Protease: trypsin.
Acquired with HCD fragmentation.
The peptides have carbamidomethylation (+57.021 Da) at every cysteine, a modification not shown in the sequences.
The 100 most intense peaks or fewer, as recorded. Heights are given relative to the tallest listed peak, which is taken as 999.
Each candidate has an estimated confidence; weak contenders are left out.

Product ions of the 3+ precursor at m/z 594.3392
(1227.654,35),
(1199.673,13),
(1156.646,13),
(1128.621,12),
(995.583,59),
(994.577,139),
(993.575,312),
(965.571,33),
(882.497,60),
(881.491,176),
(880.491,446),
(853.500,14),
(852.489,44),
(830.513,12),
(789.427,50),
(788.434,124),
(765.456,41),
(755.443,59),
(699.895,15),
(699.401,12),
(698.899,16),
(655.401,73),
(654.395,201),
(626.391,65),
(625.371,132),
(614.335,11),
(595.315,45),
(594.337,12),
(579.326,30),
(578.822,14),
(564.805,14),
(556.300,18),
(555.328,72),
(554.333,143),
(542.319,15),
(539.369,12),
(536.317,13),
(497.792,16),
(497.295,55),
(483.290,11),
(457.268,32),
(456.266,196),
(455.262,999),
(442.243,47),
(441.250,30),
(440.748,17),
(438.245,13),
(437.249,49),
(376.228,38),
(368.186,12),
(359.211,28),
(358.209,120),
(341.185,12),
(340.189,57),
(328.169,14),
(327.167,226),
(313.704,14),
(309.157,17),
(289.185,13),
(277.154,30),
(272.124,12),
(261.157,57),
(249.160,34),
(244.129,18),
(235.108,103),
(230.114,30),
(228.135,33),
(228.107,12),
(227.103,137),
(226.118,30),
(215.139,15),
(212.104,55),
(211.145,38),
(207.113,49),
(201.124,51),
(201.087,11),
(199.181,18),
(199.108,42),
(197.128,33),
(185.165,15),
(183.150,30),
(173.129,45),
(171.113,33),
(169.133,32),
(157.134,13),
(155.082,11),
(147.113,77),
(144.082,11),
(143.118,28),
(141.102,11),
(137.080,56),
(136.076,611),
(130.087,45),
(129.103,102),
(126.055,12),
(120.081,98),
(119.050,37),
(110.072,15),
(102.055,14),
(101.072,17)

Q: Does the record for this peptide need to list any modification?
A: Reportable modification: yes; deamidation on N1.

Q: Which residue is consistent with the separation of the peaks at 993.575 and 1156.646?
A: That is a gap of 163.071, so it matches tyrosine (Y) (residue mass 163.063).

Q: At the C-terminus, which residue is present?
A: The residue is lysine (K).

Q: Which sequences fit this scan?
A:
  N[Deamidated]GIRLVPELYAVPPNK	99%

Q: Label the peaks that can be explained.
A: 147.113 [y1 +K] | 261.157 [y2 +N] | 358.209 [y3 +P] | 455.262 [y4 +P] | 228.135 [y4++] | 554.333 [y5 +V] | 625.371 [y6 +A] | 788.434 [y7 +Y] | 442.243 [b4] | 555.328 [b5 +L] | 654.395 [b6 +V] | 376.228 [b7++ +P] | 880.491 [b8 +E] | 440.748 [b8++] | 993.575 [b9 +L] | 497.295 [b9++] | 1156.646 [b10 +Y] | 578.822 [b10++] | 614.335 [b11++ +A] | 129.103 [y1-H2O] | 130.087 [y1-NH3] | 244.129 [y2-NH3] | 341.185 [y3-NH3] | 437.249 [y4-H2O] | 594.337 [prec+++] | 143.118 [int(GI-CO)] | 169.133 [int(VP-CO)] | 171.113 [int(GI)] | 197.128 [int(VP)] | 199.108 [int(PE-CO)] | 207.113 [int(YA-CO)] | 212.104 [int(PN)] | 227.103 [int(PE)] | 235.108 [int(YA)] | 249.160 [int(LY-CO)] | 277.154 [int(LY)] | 309.157 [int(PPN)] | 340.189 [int(PEL)] | 102.055 [Imm-E] | 136.076 [Imm-Y] | 137.080 [Imm-Y isotope] | 228.107 [int(PE) isotope] | 359.211 [y3 isotope] | 456.266 [y4 isotope] | 457.268 [y4 2nd isotope] | 497.792 [b9++ isotope] | 655.401 [b6 isotope] | 881.491 [b8 isotope] | 882.497 [b8 2nd isotope] | 994.577 [b9 isotope] | 995.583 [b9 2nd isotope]

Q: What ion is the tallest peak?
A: For m/z 455.262, the assignment is y4: the last 4 residues (PPNK), charge 1+.

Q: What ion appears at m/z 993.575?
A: The ion observed at m/z 993.575 is b9. It represents the first 9 residues (NGIRLVPEL), charge 1+.

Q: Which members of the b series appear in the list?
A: b4, b5, b6, b7, b8, b9, b10 and b11.

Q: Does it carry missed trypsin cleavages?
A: Number missed: 1, directly after R4.